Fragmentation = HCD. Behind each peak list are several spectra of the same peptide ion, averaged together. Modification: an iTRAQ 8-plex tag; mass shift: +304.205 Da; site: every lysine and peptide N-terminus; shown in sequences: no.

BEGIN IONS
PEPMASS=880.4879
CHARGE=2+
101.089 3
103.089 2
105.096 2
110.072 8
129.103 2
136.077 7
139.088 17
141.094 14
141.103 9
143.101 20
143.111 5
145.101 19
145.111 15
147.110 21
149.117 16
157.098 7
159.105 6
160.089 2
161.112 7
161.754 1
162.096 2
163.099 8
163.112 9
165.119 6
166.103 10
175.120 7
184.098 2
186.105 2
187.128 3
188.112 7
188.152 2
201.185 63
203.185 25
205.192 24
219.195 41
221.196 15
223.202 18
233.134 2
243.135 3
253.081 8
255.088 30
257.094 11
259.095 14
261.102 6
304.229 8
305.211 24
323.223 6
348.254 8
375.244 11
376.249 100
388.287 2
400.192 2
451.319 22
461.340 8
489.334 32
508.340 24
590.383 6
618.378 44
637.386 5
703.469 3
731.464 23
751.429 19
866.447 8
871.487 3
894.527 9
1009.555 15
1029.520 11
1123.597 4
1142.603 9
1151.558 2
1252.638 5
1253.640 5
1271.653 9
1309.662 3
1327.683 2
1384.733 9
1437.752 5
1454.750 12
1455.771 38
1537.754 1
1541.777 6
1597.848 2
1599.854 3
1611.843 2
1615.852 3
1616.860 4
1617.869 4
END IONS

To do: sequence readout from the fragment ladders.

Charge 2+ and m/z 880.4879 put the neutral mass of the precursor at 1758.961 Da.

For the y series, read from the C-terminus and start from water plus a proton (19.018):
y1 451.319: +432.301 = K(+304.21)
y2 508.340: +57.021 = G
y3 637.386: +129.046 = E
y4 751.429: +114.043 = N
y5 866.447: +115.018 = D
y6 1029.520: +163.073 = Y
y7 1142.603: +113.083 = L/I
y8 1271.653: +129.050 = E
y9 1384.733: +113.080 = L/I
MH+ - last y ion: 375.24 = A with the terminal +304.21

b ladder as read from the N-terminus, with a proton (1.007) as the base:
b1 376.249: +375.242 = A with the terminal +304.21
b2 489.334: +113.085 = L/I
b3 618.378: +129.044 = E
b4 731.464: +113.086 = L/I
b5 894.527: +163.063 = Y
b6 1009.555: +115.028 = D
b7 1123.597: +114.042 = N
b8 1252.638: +129.041 = E
b9 1309.662: +57.024 = G
From the last b ion to the whole peptide (MH+, less water): 432.30 = K(+304.21)

Match = AIELYDNEGK, mass (calc.) = 1758.961 Da. The ladders do not distinguish L from I.

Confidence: 99%
Peak assignments:
  376.249 b1
  618.378 b3
  489.334 b2
  508.340 y2
  305.211 whole tag
  731.464 b4
  451.319 y1
  751.429 y4
  1009.555 b6
  1029.520 y6
  1142.603 y7
  1384.733 y9
  1271.653 y8
  894.527 b5
  348.254 a1
  461.340 a2
  866.447 y5
  136.077 Imm-Y
  590.383 a3
  1253.640 y8-H2O
  1252.638 b8
  637.386 y3
  1123.597 b7
  703.469 a4
  1309.662 b9
  871.487 parent-H2O 2+